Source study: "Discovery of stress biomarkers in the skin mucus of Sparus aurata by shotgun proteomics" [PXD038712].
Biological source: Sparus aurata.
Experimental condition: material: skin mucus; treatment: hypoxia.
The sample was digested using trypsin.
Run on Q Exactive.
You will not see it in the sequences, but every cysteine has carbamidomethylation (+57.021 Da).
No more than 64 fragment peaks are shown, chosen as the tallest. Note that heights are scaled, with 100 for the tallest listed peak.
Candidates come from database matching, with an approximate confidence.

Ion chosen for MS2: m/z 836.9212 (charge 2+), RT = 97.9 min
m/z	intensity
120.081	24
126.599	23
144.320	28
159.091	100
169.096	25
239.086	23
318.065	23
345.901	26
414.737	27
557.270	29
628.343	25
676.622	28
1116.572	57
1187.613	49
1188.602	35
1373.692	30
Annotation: y10 (1116.572); y11 (1187.613); y12 (1373.692); b5 (557.270); Imm-W (159.091)
Shortlist:
- GELWAGQMETNPVLK - about even, 60%
Precursor neutral mass: 1671.828 Da